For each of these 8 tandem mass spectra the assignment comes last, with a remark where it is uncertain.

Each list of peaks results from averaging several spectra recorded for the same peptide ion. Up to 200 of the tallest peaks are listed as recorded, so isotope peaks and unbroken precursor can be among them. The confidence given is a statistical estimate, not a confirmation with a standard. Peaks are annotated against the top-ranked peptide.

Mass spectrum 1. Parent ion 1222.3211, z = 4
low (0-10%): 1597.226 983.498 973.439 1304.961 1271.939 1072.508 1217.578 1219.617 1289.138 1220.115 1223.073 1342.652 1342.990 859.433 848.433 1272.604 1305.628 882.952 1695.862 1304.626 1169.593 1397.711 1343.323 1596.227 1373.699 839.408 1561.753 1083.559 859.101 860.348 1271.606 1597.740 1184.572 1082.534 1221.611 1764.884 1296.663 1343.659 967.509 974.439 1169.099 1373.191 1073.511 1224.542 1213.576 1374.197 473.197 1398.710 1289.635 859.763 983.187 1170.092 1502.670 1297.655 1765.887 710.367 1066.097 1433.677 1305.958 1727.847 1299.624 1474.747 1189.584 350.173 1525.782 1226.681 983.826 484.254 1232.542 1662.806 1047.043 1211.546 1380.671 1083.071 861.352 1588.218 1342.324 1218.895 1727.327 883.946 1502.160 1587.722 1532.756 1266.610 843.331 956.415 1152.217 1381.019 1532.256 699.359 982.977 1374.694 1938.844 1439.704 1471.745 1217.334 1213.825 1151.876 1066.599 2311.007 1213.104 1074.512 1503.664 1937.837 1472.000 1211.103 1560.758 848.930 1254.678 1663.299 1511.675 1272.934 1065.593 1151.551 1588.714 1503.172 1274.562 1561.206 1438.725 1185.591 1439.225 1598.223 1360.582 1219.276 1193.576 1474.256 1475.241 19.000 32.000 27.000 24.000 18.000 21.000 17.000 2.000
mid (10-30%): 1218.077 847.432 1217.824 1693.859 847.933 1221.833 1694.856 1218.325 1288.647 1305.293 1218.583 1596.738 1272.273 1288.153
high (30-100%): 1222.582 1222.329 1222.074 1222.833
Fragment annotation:
| m/z | ion |
|---|---|
| 710.37 | y5 |
| 839.41 | y6 |
| 967.51 | y7 |
| 484.25 | y7++ |
| 1082.53 | y8 |
| 1296.66 | y10 |
| 1397.71 | y11 |
| 699.36 | y11++ |
| 1525.78 | y12 |
| 1693.86 | y14 |
| 847.43 | y14++ |
| 1764.88 | y15 |
| 882.95 | y15++ |
| 1083.07 | y19++ |
| 1169.10 | y21++ |
| 1219.62 | y22++ |
| 1288.15 | y23++ |
| 859.10 | y23+++ |
| 1373.19 | y25++ |
| 1438.73 | y26++ |
| 1474.26 | y27++ |
| 1662.81 | y30++ |
| 1727.33 | y31++ |
| 1189.58 | y32+++ |
| 1472.00 | y39+++ |
| 1193.58 | y42++++ |
| 473.20 | b4 |
| 1380.67 | y11-NH3 |
| 1211.10 | y22-NH3++ |
| 843.33 | b7-H2O |
| 956.42 | b8-H2O |
| 1217.82 | p-H2O++++ |
| 1218.08 | p-NH3++++ |
| 1222.33 | p++++ |
| 847.93 | y14++ isotope |
| 848.43 | y14++ 2nd isotope |
| 848.93 | y14++ 3rd isotope |
| 859.43 | y23+++ isotope |
| 859.76 | y23+++ 2nd isotope |
| 1083.56 | y19++ isotope |
| 1169.59 | y21++ isotope |
| 1170.09 | y21++ 2nd isotope |
| 1218.33 | p-NH3++++ isotope |
| 1218.58 | p-NH3++++ 2nd isotope |
| 1220.12 | y22++ isotope |
| 1222.58 | p++++ isotope |
| 1222.83 | p++++ 2nd isotope |
| 1223.07 | p++++ 3rd isotope |
| 1288.65 | y23++ isotope |
| 1289.14 | y23++ 2nd isotope |
| 1289.64 | y23++ 3rd isotope |
| 1297.66 | y10 isotope |
| 1373.70 | y25++ isotope |
| 1374.20 | y25++ 2nd isotope |
| 1374.69 | y25++ 3rd isotope |
| 1398.71 | y11 isotope |
| 1439.23 | y26++ isotope |
| 1439.70 | y26++ 2nd isotope |
| 1474.75 | y27++ isotope |
| 1475.24 | y27++ 2nd isotope |
| 1663.30 | y30++ isotope |
| 1694.86 | y14 isotope |
| 1695.86 | y14 2nd isotope |
| 1727.85 | y31++ isotope |
| 1765.89 | y15 isotope |
Proposed peptides:
#1 DKNDN[Deamidated]C[Carbamidomethyl]IIVC[Carbamidomethyl]SIEN[Deamidated]FDAMGIHTGDSITVAPAQTLTDKEYQIMR (85%)
#2 DKN[Deamidated]DNC[Carbamidomethyl]IIVC[Carbamidomethyl]SIEN[Deamidated]FDAMGIHTGDSITVAPAQTLTDKEYQIMR (15%)
Too few site-determining ions to place the modification firmly.
Mods: deamidation on N5, carbamidomethylation on C6, carbamidomethylation on C10 and deamidation on N14

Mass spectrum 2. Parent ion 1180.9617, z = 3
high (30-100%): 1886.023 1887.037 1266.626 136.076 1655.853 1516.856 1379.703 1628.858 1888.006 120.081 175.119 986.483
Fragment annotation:
| m/z | ion |
|---|---|
| 175.12 | y1 |
| 1516.86 | y14 |
| 1886.02 | y19 |
| 1266.63 | b12 |
| 1379.70 | b13 |
| 1655.85 | b15 |
| 120.08 | imm(F) |
| 136.08 | imm(Y) |
| 1887.04 | y19 isotope |
Proposed peptides:
#1 C[Pyro-carbamidomethyl]QQVTRPVASVGLYIPGGSAPLFSTVLMLATPAR (60%)

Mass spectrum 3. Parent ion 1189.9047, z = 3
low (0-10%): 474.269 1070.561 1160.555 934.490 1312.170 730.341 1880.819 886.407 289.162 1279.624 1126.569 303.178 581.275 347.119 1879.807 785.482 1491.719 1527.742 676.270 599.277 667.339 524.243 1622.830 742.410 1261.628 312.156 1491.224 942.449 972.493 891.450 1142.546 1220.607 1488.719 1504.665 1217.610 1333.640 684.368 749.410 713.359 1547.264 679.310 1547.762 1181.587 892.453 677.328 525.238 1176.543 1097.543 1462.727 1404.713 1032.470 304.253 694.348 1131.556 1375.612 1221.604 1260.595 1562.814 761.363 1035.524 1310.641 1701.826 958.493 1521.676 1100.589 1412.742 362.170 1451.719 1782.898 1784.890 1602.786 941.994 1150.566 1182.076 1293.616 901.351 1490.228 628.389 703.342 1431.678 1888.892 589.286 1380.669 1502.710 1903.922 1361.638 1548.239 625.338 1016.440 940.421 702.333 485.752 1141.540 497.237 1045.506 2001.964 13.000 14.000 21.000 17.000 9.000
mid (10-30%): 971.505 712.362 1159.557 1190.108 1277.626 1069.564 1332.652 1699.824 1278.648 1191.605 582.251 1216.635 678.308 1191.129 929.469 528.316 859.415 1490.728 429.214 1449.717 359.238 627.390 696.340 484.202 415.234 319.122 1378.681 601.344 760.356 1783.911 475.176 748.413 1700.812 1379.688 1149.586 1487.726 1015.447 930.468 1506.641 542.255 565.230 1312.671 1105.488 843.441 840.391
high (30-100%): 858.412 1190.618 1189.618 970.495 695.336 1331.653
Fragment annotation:
| m/z | ion |
|---|---|
| 289.16 | y3 |
| 929.47 | y9 |
| 1131.56 | y11 |
| 1150.57 | y23++ |
| 1312.17 | y26++ |
| 1404.71 | y28++ |
| 1490.73 | y30++ |
| 1547.26 | y31++ |
| 347.12 | b2 |
| 475.18 | b3 |
| 1141.54 | y23-H2O++ |
| 1602.79 | y32-NH3++ |
| 319.12 | a2 |
| 930.47 | y9 isotope |
| 1312.67 | y26++ isotope |
| 1491.22 | y30++ isotope |
| 1491.72 | y30++ 2nd isotope |
| 1547.76 | y31++ isotope |
| 1548.24 | y31++ 2nd isotope |
Proposed peptides:
#1 C[Carbamidomethyl]WQLGDANPILFIHDVGAGGLSN[Deamidated]AMPELVSDGGR (85%)
Mods: carbamidomethylation on C1 and deamidation on N23

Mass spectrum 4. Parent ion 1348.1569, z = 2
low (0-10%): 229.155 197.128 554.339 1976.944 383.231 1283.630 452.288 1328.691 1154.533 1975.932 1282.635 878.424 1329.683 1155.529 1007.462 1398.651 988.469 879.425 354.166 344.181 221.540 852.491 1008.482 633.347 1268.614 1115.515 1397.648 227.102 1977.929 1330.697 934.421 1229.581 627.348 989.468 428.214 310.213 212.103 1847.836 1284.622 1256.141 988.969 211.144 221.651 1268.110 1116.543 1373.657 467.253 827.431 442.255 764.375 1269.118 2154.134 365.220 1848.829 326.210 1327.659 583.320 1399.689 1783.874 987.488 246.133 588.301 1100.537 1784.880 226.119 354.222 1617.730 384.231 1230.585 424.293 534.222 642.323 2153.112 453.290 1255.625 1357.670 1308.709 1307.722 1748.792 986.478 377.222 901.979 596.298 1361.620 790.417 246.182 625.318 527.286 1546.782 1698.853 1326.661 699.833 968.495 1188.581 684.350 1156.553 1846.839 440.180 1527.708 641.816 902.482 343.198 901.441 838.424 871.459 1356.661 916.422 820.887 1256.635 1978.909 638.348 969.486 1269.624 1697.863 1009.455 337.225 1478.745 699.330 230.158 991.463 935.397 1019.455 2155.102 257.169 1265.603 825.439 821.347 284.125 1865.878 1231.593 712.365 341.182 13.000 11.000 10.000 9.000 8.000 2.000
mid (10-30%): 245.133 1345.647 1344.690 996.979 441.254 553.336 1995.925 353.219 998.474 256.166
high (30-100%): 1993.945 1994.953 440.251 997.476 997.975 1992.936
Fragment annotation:
| m/z | ion |
|---|---|
| 246.18 | y2 |
| 377.22 | y3 |
| 633.35 | y6 |
| 764.38 | y7 |
| 878.42 | y8 |
| 1007.46 | y9 |
| 1154.53 | y10 |
| 1282.64 | y11 |
| 1397.65 | y12 |
| 699.33 | y12++ |
| 229.16 | y2-NH3 |
| 1265.60 | y11-NH3 |
| 1992.94 | y17-H2O |
| 1993.95 | y17-NH3 |
| 996.98 | y17-H2O++ |
| 997.48 | y17-NH3++ |
| 343.20 | internal-GVSV |
| 230.16 | y2-NH3 isotope |
| 699.83 | y12++ isotope |
| 879.43 | y8 isotope |
| 997.98 | y17-NH3++ isotope |
| 998.47 | y17-NH3++ 2nd isotope |
| 1155.53 | y10 isotope |
| 1283.63 | y11 isotope |
| 1284.62 | y11 2nd isotope |
| 1398.65 | y12 isotope |
| 1994.95 | y17-NH3 isotope |
| 1995.93 | y17-NH3 2nd isotope |
Proposed peptides:
#1 DGVSVAREIELEDKFENMGAQMVK (90%)
Mods: none

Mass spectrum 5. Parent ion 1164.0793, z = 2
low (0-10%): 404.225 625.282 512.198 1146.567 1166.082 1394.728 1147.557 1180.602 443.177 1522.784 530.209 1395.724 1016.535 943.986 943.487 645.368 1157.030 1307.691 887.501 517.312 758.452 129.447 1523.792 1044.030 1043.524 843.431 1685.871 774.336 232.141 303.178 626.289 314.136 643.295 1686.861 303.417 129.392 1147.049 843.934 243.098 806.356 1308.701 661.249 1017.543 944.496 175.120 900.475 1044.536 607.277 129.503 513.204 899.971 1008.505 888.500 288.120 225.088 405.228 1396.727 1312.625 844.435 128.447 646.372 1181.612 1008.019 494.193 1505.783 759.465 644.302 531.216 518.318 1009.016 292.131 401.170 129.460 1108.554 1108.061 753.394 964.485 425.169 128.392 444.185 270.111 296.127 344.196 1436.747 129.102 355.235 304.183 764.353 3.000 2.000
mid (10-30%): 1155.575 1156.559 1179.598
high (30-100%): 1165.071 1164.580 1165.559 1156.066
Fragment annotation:
| m/z | ion |
|---|---|
| 175.12 | y1 |
| 232.14 | y2 |
| 303.18 | y3 |
| 404.23 | y4 |
| 517.31 | y5 |
| 645.37 | y6 |
| 758.45 | y7 |
| 887.50 | y8 |
| 1312.63 | b11 |
| 774.34 | b7-H2O |
| 288.12 | a3 |
| 1155.58 | p-NH3++ |
| 355.24 | internal-LQI |
| 401.17 | internal-EAEA |
| 304.18 | y3 isotope |
| 405.23 | y4 isotope |
| 518.32 | y5 isotope |
| 646.37 | y6 isotope |
| 759.47 | y7 isotope |
| 888.50 | y8 isotope |
| 1156.07 | p-NH3++ isotope |
| 1156.56 | p-NH3++ 2nd isotope |
Proposed peptides:
#1 DEAEALYQTKYQELQITAGR (90%)
Mods: none

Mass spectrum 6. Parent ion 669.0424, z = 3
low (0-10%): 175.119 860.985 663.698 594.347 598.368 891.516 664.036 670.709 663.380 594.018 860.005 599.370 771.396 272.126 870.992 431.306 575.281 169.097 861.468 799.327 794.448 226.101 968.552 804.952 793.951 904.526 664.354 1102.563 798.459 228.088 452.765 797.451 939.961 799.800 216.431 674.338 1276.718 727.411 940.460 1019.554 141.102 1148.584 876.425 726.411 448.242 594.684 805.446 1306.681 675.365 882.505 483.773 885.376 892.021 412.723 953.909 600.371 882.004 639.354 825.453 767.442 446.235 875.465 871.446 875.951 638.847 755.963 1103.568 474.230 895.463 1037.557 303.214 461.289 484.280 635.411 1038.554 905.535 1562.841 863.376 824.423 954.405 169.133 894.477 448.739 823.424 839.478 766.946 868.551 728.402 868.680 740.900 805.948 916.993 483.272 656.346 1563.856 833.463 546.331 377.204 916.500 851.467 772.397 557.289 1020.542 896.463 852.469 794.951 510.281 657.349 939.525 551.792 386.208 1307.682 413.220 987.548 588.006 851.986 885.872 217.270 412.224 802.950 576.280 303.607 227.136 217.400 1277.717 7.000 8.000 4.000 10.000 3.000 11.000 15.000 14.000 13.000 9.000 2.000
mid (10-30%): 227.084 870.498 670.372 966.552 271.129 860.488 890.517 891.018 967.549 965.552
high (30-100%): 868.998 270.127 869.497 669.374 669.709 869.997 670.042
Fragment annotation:
| m/z | ion |
|---|---|
| 175.12 | y1 |
| 598.37 | y6 |
| 797.45 | y8 |
| 965.55 | y10 |
| 483.27 | y10++ |
| 169.10 | b2 |
| 851.47 | y9-NH3 |
| 1019.55 | y11-NH3 |
| 510.28 | y11-NH3++ |
| 141.10 | a2 |
| 599.37 | y6 isotope |
| 600.37 | y6 2nd isotope |
| 852.47 | y9-NH3 isotope |
| 1020.54 | y11-NH3 isotope |
Proposed peptides:
#1 APAK[Label:2H(4)]ESAPAAAAPAAQPALAAR (90%)
Mods: a SILAC label on K4

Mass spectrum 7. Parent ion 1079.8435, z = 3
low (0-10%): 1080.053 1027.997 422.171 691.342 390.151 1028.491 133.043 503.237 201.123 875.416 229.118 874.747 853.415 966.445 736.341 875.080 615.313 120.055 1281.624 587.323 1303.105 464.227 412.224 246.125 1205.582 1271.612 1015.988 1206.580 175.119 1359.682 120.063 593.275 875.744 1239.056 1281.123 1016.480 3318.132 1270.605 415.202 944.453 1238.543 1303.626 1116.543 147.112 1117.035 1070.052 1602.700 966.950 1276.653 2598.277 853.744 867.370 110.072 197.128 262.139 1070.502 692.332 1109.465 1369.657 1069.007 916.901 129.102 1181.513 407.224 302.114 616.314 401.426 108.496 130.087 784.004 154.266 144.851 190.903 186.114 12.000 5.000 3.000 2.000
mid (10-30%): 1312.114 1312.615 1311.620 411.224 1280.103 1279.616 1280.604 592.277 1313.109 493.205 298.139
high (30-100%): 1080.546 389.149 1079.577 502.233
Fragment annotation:
| m/z | ion |
|---|---|
| 147.11 | y1 |
| 262.14 | y2 |
| 422.17 | y3 |
| 493.21 | y4 |
| 592.28 | y5 |
| 691.34 | y6 |
| 1205.58 | y11 |
| 1276.65 | y12 |
| 229.12 | b2 |
| 389.15 | b3 |
| 502.23 | b4 |
| 615.31 | b5 |
| 129.10 | y1-H2O |
| 130.09 | y1-NH3 |
| 1359.68 | y13-CH4SO |
| 1303.11 | y26-H2O++ |
| 201.12 | a2 |
| 587.32 | a5 |
| 464.23 | internal-PASAH |
| 110.07 | imm(H) |
| 133.04 | imm(C(cam)) |
| 390.15 | b3 isotope |
| 503.24 | b4 isotope |
| 593.28 | y5 isotope |
| 616.31 | b5 isotope |
| 1206.58 | y11 isotope |
| 1303.63 | y26-H2O++ isotope |
Proposed peptides:
#1 DIC[Carbamidomethyl]LIPASAHGTN[Deamidated]PASAHM[Oxidation]AGMQVVVVAC[Carbamidomethyl]DK (90%)
Mods: carbamidomethylation on C3, deamidation on N13, oxidation on M19 and carbamidomethylation on C29

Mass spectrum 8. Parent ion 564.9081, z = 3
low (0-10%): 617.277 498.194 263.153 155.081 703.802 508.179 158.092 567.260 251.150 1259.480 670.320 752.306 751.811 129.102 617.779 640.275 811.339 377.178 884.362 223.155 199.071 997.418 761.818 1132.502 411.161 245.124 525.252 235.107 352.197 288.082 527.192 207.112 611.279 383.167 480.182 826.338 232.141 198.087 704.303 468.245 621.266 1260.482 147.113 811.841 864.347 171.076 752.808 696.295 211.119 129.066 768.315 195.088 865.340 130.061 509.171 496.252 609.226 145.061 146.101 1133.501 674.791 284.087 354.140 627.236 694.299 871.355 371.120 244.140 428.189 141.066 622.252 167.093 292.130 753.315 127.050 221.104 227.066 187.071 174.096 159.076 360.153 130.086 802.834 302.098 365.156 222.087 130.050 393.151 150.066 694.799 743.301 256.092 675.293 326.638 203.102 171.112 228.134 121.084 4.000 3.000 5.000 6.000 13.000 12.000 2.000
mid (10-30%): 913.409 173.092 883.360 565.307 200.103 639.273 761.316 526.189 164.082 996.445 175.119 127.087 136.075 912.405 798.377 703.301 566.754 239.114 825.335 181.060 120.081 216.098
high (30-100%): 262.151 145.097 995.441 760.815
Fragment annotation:
| m/z | ion |
|---|---|
| 175.12 | y1 |
| 262.15 | y2 |
| 377.18 | y3 |
| 639.27 | y5 |
| 768.32 | y6 |
| 825.34 | y7 |
| 995.44 | y9 |
| 1132.50 | y10 |
| 566.75 | y10++ |
| 617.28 | y11++ |
| 674.79 | y12++ |
| 703.30 | y13++ |
| 760.82 | y14++ |
| 173.09 | b2 |
| 158.09 | y1-NH3 |
| 244.14 | y2-H2O |
| 245.12 | y2-NH3 |
| 360.15 | y3-NH3 |
| 621.27 | y5-H2O |
| 864.35 | y8-H2O |
| 694.30 | y13-H2O++ |
| 751.81 | y14-H2O++ |
| 155.08 | b2-H2O |
| 145.10 | a2 |
| 159.08 | internal-GE-CO |
| 171.11 | internal-LG |
| 187.07 | internal-GE |
| 211.12 | internal-TH-CO |
| 221.10 | internal-TH-H2O |
| 223.16 | internal-HL-CO |
| 228.13 | internal-LGG |
| 239.11 | internal-TH |
| 251.15 | internal-HL |
| 284.09 | internal-GED-H2O |
| 288.08 | internal-N[Deamidated]GD |
| 302.10 | internal-GED |
| 352.20 | internal-THL |
| 354.14 | internal-DTH |
| 411.16 | internal-GDTH |
| 120.08 | imm(F) |
| 121.08 | imm(F) isotope |
| 146.10 | a2 isotope |
| 174.10 | b2 isotope |
| 263.15 | y2 isotope |
| 567.26 | y10++ isotope |
| 617.78 | y11++ isotope |
| 640.28 | y5 isotope |
| 675.29 | y12++ isotope |
| 694.80 | y13-H2O++ isotope |
| 703.80 | y13++ isotope |
| 704.30 | y13++ 2nd isotope |
| 752.31 | y14-H2O++ isotope |
| 752.81 | y14-H2O++ 2nd isotope |
| 753.32 | y14-H2O++ 3rd isotope |
| 761.32 | y14++ isotope |
| 761.82 | y14++ 2nd isotope |
| 826.34 | y7 isotope |
| 865.34 | y8-H2O isotope |
| 996.45 | y9 isotope |
| 1133.50 | y10 isotope |
Proposed peptides:
#1 ATN[Deamidated]GDTHLGGEDFDSR (99%)
Mods: deamidation on N3

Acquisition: The material is from Escherichia coli. Ions fragmented via HCD.